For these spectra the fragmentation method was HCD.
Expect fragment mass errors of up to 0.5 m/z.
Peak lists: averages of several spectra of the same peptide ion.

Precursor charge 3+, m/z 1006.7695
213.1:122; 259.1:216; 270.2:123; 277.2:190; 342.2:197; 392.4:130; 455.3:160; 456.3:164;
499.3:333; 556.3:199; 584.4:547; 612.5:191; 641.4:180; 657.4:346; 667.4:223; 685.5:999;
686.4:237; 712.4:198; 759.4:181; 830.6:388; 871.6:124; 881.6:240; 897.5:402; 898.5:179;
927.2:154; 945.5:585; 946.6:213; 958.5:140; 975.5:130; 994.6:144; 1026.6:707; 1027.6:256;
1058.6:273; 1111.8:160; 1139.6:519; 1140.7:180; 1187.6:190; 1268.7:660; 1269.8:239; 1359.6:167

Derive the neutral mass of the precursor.
3017.287 Da. Working: subtract the proton mass 1.00728 from the m/z, then multiply by 3.

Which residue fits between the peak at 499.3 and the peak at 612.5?
Spacing 113.2 -> leucine or isoleucine (L/I), residue mass 113.1.

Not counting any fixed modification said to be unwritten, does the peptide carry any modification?
Yes, the peptide has oxidation on M12 and oxidation on M21.

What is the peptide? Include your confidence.
LRGEQTPDELEM(ox)EDGDEIDAM(ox)LHQTGG, very strong

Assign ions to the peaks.
| m/z | ion |
|---|---|
| 499.3 | y5 |
| 612.5 | y6 |
| 759.4 | y7 |
| 945.5 | y9 |
| 1058.6 | y10 |
| 1187.6 | y11 |
| 1359.6 | y13 |
| 270.2 | b2 |
| 456.3 | b4 |
| 584.4 | b5 |
| 685.5 | b6 |
| 897.5 | b8 |
| 1026.6 | b9 |
| 1139.6 | b10 |
| 1268.7 | b11 |
| 667.4 | b6-H2O |
| 657.4 | a6 |
| 830.6 | y8 or b14(2+) |
| 686.4 | b6 isotope |
| 898.5 | b8 isotope |
| 946.6 | y9 isotope |
| 1027.6 | b9 isotope |
| 1140.7 | b10 isotope |
| 1269.8 | b11 isotope |

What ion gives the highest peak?
The ion at m/z 685.5 is b6, corresponding to the first 6 residues (LRGEQT), charge 1+.